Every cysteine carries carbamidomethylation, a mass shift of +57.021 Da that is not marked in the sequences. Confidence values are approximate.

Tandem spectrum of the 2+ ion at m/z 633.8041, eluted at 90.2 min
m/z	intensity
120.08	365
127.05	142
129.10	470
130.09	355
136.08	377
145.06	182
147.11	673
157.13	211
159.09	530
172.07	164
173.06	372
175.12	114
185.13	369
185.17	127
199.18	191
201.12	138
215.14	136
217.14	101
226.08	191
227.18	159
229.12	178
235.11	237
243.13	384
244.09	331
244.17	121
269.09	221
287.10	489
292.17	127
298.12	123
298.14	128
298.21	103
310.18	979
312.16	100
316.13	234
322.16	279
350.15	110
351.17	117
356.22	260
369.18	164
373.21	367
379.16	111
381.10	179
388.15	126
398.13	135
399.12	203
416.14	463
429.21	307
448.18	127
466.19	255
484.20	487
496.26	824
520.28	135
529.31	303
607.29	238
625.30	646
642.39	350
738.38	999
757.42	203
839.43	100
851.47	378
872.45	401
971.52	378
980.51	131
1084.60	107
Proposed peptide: DGNEIIEWYK
Posterior probability: 99%
Competing matches: none found
Mods: none
Elemental formula: C58H83N13O19
Error: +0.7 ppm
Bonds covered: 8 of 9
Protein's organism: Fusobacterium nucleatum
Observed mass: 1265.594 Da
Order taken from the database: D1-G2
Assigned peaks:
129.10 → y1-H2O
130.09 → y1-NH3
136.08 → immonium Y
145.06 → a2
147.11 → y1
159.09 → immonium W
172.07 → internal GN
173.06 → b2
199.18 → internal II-CO
215.14 → internal EI-CO
226.08 → internal NE-H2O
227.18 → internal II
243.13 → internal EI
244.09 → internal NE
269.09 → b3-H2O
287.10 → b3
292.17 → y2-H2O
298.12 → internal EW-H2O
310.18 → y2
316.13 → internal EW
322.16 → internal WY-CO
350.15 → internal WY
356.22 → internal EII
388.15 → a4
398.13 → b4-H2O
399.12 → b4-NH3
416.14 → b4
429.21 → internal IEW
496.26 → y3
607.29 → y4-H2O
625.30 → y4
738.38 → y5
851.47 → y6
980.51 → y7

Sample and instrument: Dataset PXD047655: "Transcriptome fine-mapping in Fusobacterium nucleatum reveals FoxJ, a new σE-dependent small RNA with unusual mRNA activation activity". Material from Fusobacterium nucleatum subsp. nucleatum ATCC 23726 was analysed. Experimental condition: strain: ATCC 23726; material: cells; genome: NZ_CP028109.1. Digestion of the proteins employed trypsin. Measured on Orbitrap Fusion (HCD).